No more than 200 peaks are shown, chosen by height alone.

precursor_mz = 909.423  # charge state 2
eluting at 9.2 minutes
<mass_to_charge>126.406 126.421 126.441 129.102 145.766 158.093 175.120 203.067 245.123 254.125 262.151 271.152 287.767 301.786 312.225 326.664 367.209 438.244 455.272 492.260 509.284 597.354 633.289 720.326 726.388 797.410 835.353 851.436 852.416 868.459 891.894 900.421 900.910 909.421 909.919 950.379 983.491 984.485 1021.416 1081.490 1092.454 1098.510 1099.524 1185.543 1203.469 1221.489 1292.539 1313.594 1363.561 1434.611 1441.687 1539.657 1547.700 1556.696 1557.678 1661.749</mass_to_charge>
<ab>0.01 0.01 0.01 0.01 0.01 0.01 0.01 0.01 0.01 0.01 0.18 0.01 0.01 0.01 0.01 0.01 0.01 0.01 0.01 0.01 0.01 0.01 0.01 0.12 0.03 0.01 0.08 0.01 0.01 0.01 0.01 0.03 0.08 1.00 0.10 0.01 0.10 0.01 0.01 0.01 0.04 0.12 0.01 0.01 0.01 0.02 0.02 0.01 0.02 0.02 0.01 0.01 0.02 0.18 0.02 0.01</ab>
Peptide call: NRLAAAEAADDSQQDSR
Reliability: 0.99
PTMs: none | Elemental formula: C70H116N26O31 | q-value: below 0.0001 | Protein's organism: Sordaria macrospora | Observed mass: 1816.831 Da | Residues whose order the peaks leave open: none
Annotated peaks:
- y1-17, 158.093
- y1, 175.120
- int DS, 203.067
- y2-17, 245.123
- b2-17, 254.125
- y2, 262.151
- b2, 271.152
- b3-17, 367.209
- b4-17, 438.244
- b4, 455.272
- b5-17, 509.284
- b6, 597.354
- y5, 633.289
- y6, 720.326
- b7, 726.388
- b8, 797.410
- y7, 835.353
- b9-17, 851.436
- y16^2, 852.416
- b9, 868.459
- precursor-18^2, 900.421
- precursor-17^2, 900.910
- precursor^2, 909.421
- precursor^2 iso1, 909.919
- y8, 950.379
- b10, 983.491
- y9, 1021.416
- b11-17, 1081.490
- y10, 1092.454
- b11, 1098.510
- b12, 1185.543
- y11-18, 1203.469
- y11, 1221.489
- y12, 1292.539
- b13, 1313.594
- y13, 1363.561
- y14, 1434.611
- b14, 1441.687
- b15-17, 1539.657
- y15, 1547.700
- b15, 1556.696

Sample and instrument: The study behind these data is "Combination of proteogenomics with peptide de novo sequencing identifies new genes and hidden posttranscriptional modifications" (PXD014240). The biological material was derived from Sordaria macrospora. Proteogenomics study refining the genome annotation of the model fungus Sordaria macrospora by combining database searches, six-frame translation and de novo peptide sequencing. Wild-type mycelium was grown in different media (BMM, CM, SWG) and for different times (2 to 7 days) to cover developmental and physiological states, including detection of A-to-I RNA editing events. Sample conditions: strain: R19027 (wild type); genotype: wild type; genome: PRJNA391581; material: mycelium; time: 7 days; medium: BMM liquid medium; method: trypsin digestion, pH 8. Proteins were subjected to digestion with trypsin.